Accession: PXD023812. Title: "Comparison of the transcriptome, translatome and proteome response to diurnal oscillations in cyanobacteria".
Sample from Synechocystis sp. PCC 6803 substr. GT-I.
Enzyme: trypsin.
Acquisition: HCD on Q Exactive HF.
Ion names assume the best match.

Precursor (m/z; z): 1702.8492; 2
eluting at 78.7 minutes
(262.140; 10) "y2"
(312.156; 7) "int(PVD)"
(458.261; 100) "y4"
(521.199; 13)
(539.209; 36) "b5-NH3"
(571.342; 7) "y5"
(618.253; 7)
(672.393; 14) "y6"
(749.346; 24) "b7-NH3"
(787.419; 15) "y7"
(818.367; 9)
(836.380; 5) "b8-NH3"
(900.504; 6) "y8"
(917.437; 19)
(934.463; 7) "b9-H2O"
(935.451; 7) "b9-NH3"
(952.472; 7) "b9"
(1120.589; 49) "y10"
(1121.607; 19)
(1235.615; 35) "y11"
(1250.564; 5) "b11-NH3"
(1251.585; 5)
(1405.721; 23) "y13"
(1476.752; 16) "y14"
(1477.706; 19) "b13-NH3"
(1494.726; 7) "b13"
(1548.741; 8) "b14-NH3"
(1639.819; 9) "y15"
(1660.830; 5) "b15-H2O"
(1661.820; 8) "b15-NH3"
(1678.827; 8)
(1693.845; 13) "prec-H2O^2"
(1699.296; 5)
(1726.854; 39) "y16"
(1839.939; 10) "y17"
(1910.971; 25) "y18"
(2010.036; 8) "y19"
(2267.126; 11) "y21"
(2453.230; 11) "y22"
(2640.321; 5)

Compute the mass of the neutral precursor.
Taking the proton mass 1.00728 off the m/z and then multiplying by 2 gives 3403.684 Da.

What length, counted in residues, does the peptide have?
31 residues.

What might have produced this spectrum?
QPENSPLSVWEQVAISYAGLN(deam)GYIDTIPVDK (confident)

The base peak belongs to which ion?
m/z 458.261 is due to y4, that is, the last 4 residues (PVDK), charge 1+.

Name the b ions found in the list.
b9 and b13.

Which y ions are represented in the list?
y2, y4, y5, y6, y7, y8, y10, y11, y13, y14, y15, y16, y17, y18, y19, y21 and y22.

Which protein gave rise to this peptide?
ATP synthase subunit alpha (atpA, P27179), residues 423 to 453.